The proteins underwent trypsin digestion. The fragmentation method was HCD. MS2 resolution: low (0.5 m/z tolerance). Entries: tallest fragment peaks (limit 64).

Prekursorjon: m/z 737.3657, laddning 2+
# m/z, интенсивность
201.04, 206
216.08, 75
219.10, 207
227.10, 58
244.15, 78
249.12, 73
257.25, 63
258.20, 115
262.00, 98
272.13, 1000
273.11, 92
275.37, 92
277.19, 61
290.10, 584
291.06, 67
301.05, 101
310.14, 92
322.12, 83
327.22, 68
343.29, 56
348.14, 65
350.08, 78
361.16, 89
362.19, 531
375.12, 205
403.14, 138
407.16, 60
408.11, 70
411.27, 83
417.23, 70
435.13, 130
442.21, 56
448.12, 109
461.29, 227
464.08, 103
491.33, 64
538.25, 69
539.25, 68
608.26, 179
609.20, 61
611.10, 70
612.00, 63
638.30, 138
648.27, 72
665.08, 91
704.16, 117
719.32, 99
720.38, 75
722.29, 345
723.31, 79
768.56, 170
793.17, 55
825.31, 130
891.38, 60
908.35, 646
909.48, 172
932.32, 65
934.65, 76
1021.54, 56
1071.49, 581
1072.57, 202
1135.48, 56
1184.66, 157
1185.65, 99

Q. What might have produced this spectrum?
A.
- MSALYWNFVSQK, 99%

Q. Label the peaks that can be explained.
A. 272.13 [b3-H2O+] | 908.35 [y7+] | 290.10 [b3+] | 1071.49 [y8+] | 362.19 [y3+] | 722.29 [y6+] | 461.29 [y4+] | 219.10 [b2+] | 201.04 [b2-H2O+] | 375.12 [a4+] | 1072.57 [y8+ 13C] | 608.26 [y5+] | 909.48 [y7+ 13C] | 1184.66 [y9+] | 403.14 [b4+] | 258.20 [y2-NH3+] | 1185.65 [y9+ 13C] | 262.00 [a3+] | 723.31 [y6+ 13C] | 538.25 [a5+] | 609.20 [y5+ 13C] | 891.38 [y7-NH3+]

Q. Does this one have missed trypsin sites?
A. It has none.

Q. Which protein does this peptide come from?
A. ESX secretion system protein YueB (yueB, O32101), residues 160 to 171.